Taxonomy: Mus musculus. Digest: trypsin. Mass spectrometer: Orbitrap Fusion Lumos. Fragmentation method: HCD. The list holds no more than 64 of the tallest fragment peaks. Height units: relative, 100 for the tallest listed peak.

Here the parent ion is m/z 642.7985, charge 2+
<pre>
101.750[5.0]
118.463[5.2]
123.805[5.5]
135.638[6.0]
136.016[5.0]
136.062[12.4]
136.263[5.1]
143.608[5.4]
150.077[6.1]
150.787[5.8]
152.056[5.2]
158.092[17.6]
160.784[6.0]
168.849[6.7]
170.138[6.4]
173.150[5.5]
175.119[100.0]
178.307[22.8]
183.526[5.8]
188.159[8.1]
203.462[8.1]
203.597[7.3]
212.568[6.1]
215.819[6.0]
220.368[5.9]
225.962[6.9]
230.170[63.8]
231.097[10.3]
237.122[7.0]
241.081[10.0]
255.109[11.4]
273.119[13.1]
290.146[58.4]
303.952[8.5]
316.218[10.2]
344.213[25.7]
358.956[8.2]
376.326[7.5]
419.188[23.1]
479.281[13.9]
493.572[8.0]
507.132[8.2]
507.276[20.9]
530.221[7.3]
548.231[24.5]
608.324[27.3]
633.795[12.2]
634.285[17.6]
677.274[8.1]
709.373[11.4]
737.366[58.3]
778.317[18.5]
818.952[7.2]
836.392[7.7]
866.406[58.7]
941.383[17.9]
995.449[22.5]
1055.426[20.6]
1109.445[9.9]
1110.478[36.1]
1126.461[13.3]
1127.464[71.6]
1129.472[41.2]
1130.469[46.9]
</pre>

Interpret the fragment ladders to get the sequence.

Precursor m/z = 642.7985, charge = 2+, neutral mass = 1283.582 Da.

For the y series, read from the C-terminus and start from water plus a proton (19.018):
y1 175.119: +156.101 = R
y2 290.146: +115.027 = D
y3 419.188: +129.042 = E
y4 548.231: +129.043 = E
y5 677.274: +129.043 = E
y6 778.317: +101.043 = T
y7 941.383: +163.066 = Y
The gap from the last y ion to the whole peptide (MH+) is 343.21, which corresponds to N with the terminal +229.16

Stepping through the b ions from the N-terminus, beginning from a proton (1.007):
b1 344.213: +343.206 = N with the terminal +229.16
b2 507.276: +163.063 = Y
b3 608.324: +101.048 = T
b4 737.366: +129.042 = E
b5 866.406: +129.040 = E
b6 995.449: +129.043 = E
b7 1110.478: +115.029 = D
Remainder from the last b ion to MH+ minus water: 156.10 = R

The peptide matched here is [TMT6plex]-NYTEEEDR; its mass is calculated as 1283.583 Da.

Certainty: confident, 99%
Peak annotations:
* 175.12 = y1
* 230.17 = cleaved tag
* 866.41 = b5
* 290.15 = y2
* 737.37 = b4
* 1110.48 = b7
* 608.32 = b3
* 344.21 = b1
* 548.23 = y4
* 419.19 = y3
* 995.45 = b6
* 507.28 = b2
* 778.32 = y6
* 941.38 = y7
* 158.09 = y1-NH3
* 634.29 = precursor-NH3++
* 479.28 = a2
* 273.12 = y2-NH3
* 633.80 = precursor-H2O++
* 709.37 = a4
* 231.10 = int TE
* 316.22 = a1
* 677.27 = y5
* 530.22 = y4-H2O